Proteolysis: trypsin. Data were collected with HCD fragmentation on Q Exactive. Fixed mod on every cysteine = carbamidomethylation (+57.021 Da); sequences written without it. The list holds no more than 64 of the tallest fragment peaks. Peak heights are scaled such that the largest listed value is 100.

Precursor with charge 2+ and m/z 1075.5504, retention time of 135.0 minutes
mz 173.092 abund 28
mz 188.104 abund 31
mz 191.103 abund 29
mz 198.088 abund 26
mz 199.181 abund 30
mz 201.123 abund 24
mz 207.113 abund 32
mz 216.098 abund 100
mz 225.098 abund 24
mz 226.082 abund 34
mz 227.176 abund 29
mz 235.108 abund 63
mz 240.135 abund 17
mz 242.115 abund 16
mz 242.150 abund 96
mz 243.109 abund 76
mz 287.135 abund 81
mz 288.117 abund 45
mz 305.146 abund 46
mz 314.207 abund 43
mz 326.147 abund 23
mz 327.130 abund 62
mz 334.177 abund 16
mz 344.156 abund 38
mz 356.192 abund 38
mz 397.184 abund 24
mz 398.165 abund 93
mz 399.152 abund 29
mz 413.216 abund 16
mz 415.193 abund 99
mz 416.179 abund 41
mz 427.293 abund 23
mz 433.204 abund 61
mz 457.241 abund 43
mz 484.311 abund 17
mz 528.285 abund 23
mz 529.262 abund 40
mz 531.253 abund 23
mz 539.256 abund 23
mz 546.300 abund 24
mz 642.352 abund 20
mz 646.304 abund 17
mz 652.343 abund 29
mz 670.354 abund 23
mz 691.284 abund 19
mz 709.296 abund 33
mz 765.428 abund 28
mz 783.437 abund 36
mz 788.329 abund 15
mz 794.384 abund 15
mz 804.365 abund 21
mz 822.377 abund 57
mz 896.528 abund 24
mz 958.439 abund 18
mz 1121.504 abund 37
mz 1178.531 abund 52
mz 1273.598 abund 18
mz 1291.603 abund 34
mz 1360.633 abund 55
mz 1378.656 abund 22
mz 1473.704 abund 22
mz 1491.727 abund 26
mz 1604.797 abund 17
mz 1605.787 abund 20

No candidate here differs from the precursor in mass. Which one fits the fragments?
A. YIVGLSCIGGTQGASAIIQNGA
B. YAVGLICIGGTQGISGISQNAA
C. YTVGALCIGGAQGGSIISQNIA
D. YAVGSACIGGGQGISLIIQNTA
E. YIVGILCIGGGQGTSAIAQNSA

It's D: YAVGSACIGGGQGISLIIQNTA. b and y ion matches: 1 for A, 2 for B, 0 for C, 13 for D and 1 for E.

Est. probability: 99%
Peak annotations: internal NT at 216.098, y4-H2O at 415.193, internal IQ at 242.150, y3-H2O at 287.135, internal QN at 243.109, b2 at 235.108, y4 at 433.204, b8 at 822.377, b15-H2O at 1360.633, b13 at 1178.531, y3 at 305.146, y3-NH3 at 288.117, internal IQNT at 457.241, internal ISL at 314.207, y4-NH3 at 416.179, y5-NH3 at 529.262, internal QNT at 344.156, internal IQN at 356.192, b12 at 1121.504, b14 at 1291.603, b7 at 709.296, a2 at 207.113, internal NT-CO at 188.104, internal LI-CO at 199.181, internal LI at 227.176, y2 at 191.103, y2-H2O at 173.092, internal NT-H2O at 198.088, b16 at 1491.727, internal IS at 201.123, b6-H2O at 531.253, y5-H2O at 528.285, internal ISLI at 427.293, internal QNT-H2O at 326.147, b16-H2O at 1473.704, b15 at 1378.656, b8-H2O at 804.365, y6-NH3 at 642.352, b17 13C at 1605.787, b7-H2O at 691.284, b14-H2O at 1273.598, b17 at 1604.797, b3 at 334.177, a8 at 794.384